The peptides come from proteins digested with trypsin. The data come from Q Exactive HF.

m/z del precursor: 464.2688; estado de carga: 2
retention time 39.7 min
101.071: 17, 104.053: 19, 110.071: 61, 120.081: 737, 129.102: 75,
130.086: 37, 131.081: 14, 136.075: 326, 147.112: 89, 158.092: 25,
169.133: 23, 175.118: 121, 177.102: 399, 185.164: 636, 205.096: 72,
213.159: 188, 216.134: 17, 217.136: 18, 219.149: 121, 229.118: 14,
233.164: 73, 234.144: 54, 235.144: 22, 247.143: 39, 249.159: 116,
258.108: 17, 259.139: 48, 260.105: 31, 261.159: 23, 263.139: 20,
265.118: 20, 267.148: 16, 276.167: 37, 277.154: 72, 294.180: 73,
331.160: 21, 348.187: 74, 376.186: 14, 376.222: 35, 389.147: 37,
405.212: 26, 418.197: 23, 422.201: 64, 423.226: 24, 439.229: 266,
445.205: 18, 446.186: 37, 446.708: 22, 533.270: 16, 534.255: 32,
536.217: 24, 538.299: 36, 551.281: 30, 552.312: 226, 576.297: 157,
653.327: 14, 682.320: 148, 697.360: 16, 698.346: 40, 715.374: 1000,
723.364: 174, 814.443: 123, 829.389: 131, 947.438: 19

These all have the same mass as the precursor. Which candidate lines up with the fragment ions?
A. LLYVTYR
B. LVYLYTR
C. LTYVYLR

Select B (LVYLYTR).

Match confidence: 99%
Assignments: 175.12 [y(1)], 276.17 [y(2)], 439.23 [y(3)], 552.31 [y(4)], 715.37 [y(5)], 814.44 [y(6)], 213.16 [b(2)], 376.22 [b(3)], 158.09 [y(1)-NH3], 259.14 [y(2)-NH3], 422.20 [y(3)-NH3], 697.36 [y(5)-H2O], 698.35 [y(5)-NH3], 185.16 [a(2)], 235.14 [int VY-CO], 249.16 [int YL-CO], 263.14 [int VY], 265.12 [int YT], 277.15 [int YL], 136.08 [imm(Y)]